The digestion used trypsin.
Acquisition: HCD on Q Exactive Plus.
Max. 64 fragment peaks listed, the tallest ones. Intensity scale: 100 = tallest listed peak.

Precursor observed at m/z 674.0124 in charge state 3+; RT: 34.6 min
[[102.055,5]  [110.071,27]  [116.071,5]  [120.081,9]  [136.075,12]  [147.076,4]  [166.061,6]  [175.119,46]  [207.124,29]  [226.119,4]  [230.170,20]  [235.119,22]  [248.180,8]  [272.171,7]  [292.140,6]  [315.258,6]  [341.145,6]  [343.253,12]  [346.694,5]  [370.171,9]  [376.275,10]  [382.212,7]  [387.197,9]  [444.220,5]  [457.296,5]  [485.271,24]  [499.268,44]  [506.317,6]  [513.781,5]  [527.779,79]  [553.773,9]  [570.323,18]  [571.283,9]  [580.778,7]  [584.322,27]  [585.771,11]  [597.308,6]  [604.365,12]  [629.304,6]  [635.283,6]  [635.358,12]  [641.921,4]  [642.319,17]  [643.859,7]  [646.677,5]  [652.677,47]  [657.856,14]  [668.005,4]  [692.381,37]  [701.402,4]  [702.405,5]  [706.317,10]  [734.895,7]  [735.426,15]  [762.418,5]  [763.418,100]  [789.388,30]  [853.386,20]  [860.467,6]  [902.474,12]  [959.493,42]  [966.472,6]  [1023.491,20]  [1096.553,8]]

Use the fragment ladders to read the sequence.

The precursor ion at m/z 674.0124 carries charge 3+, so its neutral mass is 2019.015 Da.

The y ions, taken from the C-terminus, build up from water plus a proton (19.018):
y1 175.119: +156.101 = R
y3 387.197: +212.078 = possibly D + P
y5 635.283: +248.086 = possibly M(+15.99) + T
y6 706.317: +71.034 = A
y7 853.386: +147.069 = F
y8 966.472: +113.086 = L/I
y9 1023.491: +57.019 = G
Beyond the last y ion, up to the whole peptide (MH+): 996.53 = a stretch of undetermined residues

We read the b series from the N-terminus, starting from a proton (1.007):
b1 343.253: +342.246 = L/I with the terminal +229.16
b2 506.317: +163.064 = Y
b3 635.358: +129.041 = E
b4 692.381: +57.023 = G
b5 763.418: +71.037 = A
b6 860.467: +97.049 = P

b 860.467 plus y 1023.491 differs from the neutral mass plus two protons by 137.07 = H

Together the steps give (+229.16)-LYEGAPHGLFA[248.086 Da][212.078 Da]R, with each open stretch written as its mass. L stands for leucine or isoleucine, which have the same mass.

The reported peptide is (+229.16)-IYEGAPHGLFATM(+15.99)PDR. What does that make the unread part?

248.086 = TM(+15.99) (calculated 248.083)
212.078 = PD (calculated 212.080)
Its calculated mass is 2019.009 Da, and the precursor gives 2019.015.

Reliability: 0.99
Peak annotations:
- 175.119: y1
- 387.197: y3
- 635.283: y5
- 706.317: y6
- 853.386: y7
- 966.472: y8
- 1023.491: y9
- 580.778: y10++
- 629.304: y11++
- 343.253: b1
- 506.317: b2
- 635.358: b3
- 692.381: b4
- 763.418: b5
- 860.467: b6
- 499.268: b7++
- 527.779: b8++
- 584.322: b9++
- 657.856: b10++
- 370.171: y3-NH3
- 571.283: y5-CH4SO
- 642.319: y6-CH4SO
- 789.388: y7-CH4SO
- 902.474: y8-CH4SO
- 959.493: y9-CH4SO
- 1096.553: y10-CH4SO
- 597.308: y11-CH4SO++
- 734.895: b12-H2O++
- 315.258: a1
- 735.426: a5
- 652.677: p-CH4SO+++
- 668.005: p-H2O+++
- 207.124: int(PH-CO)
- 226.119: int(GAP)
- 235.119: int(PH)
- 292.140: int(PHG)
- 102.055: immonium E
- 110.071: immonium H
- 120.081: immonium F
- 136.075: immonium Y
- 230.170: intact tag